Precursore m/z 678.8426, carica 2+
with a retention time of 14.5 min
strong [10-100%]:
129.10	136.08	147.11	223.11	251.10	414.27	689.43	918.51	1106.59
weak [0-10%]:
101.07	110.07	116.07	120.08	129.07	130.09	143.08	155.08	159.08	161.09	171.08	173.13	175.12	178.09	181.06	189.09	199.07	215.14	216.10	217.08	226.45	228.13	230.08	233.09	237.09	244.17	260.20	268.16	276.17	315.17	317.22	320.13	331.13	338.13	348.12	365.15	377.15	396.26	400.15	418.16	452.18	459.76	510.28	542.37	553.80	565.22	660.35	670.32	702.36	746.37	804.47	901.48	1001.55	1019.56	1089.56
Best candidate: SYSTNDFKPGLK [99%]
Bonds covered: 10 of 11
Neutral mass: 1355.671 Da
Specificity: one end was not made by the enzyme
Order not fixed by the main ion series: S1-Y2
Identified fragments: 147.11: y1, 260.20: y2, 317.22: y3, 414.27: y4, 542.37: y5, 689.43: y6, 804.47: y7, 918.51: y8, 459.76: y8^2, 1019.56: y9, 510.28: y9^2, 1106.59: y10, 553.80: y10^2, 251.10: b2, 338.13: b3, 129.10: y1-H2O, 130.09: y1-NH3, 396.26: y4-H2O, 901.48: y8-NH3, 1001.55: y9-H2O, 1089.56: y10-NH3, 233.09: b2-H2O, 320.13: b3-H2O, 223.11: a2, 155.08: int. PG, 161.09: int. ST-CO, 171.08: int. ST-H2O, 189.09: int. ST, 216.10: int. TN, 230.08: int. ND, 268.16: int. PGL, 276.17: int. FK, 331.13: int. TND, 377.15: int. NDF, 418.16: int. STND, 120.08: Imm-F, 136.08: Imm-Y

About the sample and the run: Experimental condition: organism: Anoplocephala perfoliata; material: excretory-secretory products (culture supernatant of adult worms); medium: supplemented DMEM; time: 5 h in vitro maintenance. The protein sample was treated with trypsin for digestion. Measurements were performed with Q Exactive HF as the instrument.